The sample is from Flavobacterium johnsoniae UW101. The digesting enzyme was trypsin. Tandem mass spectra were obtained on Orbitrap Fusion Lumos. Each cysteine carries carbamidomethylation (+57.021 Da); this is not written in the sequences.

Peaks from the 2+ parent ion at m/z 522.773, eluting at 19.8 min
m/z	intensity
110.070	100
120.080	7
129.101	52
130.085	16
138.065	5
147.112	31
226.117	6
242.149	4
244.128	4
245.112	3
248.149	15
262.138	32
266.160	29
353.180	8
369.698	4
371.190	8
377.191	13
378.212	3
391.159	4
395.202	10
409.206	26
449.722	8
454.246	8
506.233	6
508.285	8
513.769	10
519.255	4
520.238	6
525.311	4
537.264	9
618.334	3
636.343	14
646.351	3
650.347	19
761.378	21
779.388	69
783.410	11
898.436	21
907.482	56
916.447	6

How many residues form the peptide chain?
Residue count: 8.

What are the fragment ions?
147.112 [y(1)], 262.138 [y(2)], 409.206 [y(3)], 537.264 [y(4)], 650.347 [y(5)], 779.388 [y(6)], 907.482 [y(7)], 454.246 [y(7) 2+], 266.160 [b(2)], 395.202 [b(3)], 508.285 [b(4)], 636.343 [b(5)], 783.410 [b(6)], 898.436 [b(7)], 449.722 [b(7) 2+], 129.101 [y(1)-H2O], 130.085 [y(1)-NH3], 244.128 [y(2)-H2O], 245.112 [y(2)-NH3], 519.255 [y(4)-H2O], 520.238 [y(4)-NH3], 761.378 [y(6)-H2O], 248.149 [b(2)-H2O], 377.191 [b(3)-H2O], 618.334 [b(5)-H2O], 513.769 [precursor-H2O 2+], 242.149 [LQ internal], 353.180 [ELQ-H2O internal], 371.190 [ELQ internal], 391.159 [QFD internal], 110.070 [immonium H], 120.080 [immonium F]

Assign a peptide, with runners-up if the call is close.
{"HKELQFDK": 0.99}

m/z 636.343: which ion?
m/z 636.343 is identified as b(5), representing the first 5 residues (HKELQ), charge 1+.